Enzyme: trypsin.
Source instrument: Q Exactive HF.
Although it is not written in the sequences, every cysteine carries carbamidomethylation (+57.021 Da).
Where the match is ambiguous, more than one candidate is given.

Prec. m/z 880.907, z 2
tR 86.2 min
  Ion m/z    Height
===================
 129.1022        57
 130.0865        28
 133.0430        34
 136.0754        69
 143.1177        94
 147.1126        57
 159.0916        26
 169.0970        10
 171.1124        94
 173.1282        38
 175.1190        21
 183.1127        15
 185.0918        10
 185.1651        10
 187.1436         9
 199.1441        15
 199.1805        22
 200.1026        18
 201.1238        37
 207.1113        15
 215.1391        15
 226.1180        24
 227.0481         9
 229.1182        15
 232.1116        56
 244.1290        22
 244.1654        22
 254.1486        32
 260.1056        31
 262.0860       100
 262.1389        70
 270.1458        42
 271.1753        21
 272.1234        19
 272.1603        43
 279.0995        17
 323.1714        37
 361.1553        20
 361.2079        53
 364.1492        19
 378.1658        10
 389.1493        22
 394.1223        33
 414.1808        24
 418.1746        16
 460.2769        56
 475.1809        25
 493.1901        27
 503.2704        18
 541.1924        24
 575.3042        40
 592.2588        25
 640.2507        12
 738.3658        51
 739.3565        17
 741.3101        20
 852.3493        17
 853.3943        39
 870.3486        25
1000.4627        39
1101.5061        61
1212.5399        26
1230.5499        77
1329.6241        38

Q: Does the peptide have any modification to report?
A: Nope.

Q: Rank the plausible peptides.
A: GITCVETFDYDVVDK (99%)

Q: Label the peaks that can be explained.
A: 129.10 (y1-18), 130.09 (y1-17), 133.04 (immonium C(cam)), 136.08 (immonium Y), 143.12 (a2), 147.11 (y1), 171.11 (b2), 187.14 (int. IT-28), 199.14 (int. VV), 201.12 (int. VE-28), 215.14 (int. IT), 229.12 (int. VE), 232.11 (int. CV-28), 244.13 (y2-18), 244.17 (a3), 254.15 (b3-18), 260.11 (int. CV), 262.09 (int. TC), 262.14 (y2), 272.16 (b3), 279.10 (int. DY), 361.16 (int. TCV), 361.21 (y3), 364.15 (int. TFD), 378.17 (int. ETF), 389.15 (int. CVE), 394.12 (int. DYD), 414.18 (b4-18), 460.28 (y4), 493.19 (int. ETFD), 541.19 (int. FDYD), 575.30 (y5), 738.37 (y6), 853.39 (y7), 1000.46 (y8), 1101.51 (y9), 1212.54 (y10-18), 1230.55 (y10), 1329.62 (y11)

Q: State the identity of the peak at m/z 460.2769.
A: mz=460.2769; ion=y4; description=the last 4 residues (VVDK), charge 1+

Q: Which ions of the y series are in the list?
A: y1, y2, y3, y4, y5, y6, y7, y8, y9, y10 and y11.